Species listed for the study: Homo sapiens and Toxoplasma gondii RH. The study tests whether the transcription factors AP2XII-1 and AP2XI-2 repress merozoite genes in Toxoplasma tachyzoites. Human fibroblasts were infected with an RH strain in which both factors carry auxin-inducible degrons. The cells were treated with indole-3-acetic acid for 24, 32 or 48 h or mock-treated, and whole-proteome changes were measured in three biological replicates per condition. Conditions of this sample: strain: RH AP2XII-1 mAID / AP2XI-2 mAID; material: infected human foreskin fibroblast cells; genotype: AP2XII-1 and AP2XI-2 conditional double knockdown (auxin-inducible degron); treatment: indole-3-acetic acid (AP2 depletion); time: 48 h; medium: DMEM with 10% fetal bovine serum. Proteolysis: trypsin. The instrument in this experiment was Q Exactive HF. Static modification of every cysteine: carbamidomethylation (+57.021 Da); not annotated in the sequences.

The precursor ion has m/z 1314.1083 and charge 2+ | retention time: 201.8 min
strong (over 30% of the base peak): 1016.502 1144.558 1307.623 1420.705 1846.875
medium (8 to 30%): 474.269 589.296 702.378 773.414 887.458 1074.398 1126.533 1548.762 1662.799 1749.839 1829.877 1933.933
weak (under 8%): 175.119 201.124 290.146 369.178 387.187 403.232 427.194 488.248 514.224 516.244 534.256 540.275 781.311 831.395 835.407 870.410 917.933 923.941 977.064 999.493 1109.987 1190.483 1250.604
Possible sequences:
- SLADFCSPSNQLYQENALDALDR 0.99
PTMs: only the fixed ones
Elemental formula: C111H171N31O41S
Calculated monoisotopic mass: 2626.1969 Da
Bonds covered: 20 of 22
Observed mass: 2626.202 Da
Ion assignments: y1 at 175.12 | b2 at 201.12 | y2 at 290.15 | b4-H2O at 369.18 | b4 at 387.19 | y3 at 403.23 | int(PSNQ) at 427.19 | y4 at 474.27 | b5-H2O at 516.24 | b5 at 534.26 | int(PSNQL) at 540.28 | y5 at 589.30 | y6 at 702.38 | y7 at 773.41 | b7 at 781.31 | y8 at 887.46 | y16^2 at 923.94 | y9 at 1016.50 | y10 at 1144.56 | b11-NH3 at 1190.48 | y11 at 1307.62 | y12 at 1420.71 | y13 at 1548.76 | y14 at 1662.80 | y15 at 1749.84 | y16-NH3 at 1829.88 | y16 at 1846.88 | y17 at 1933.93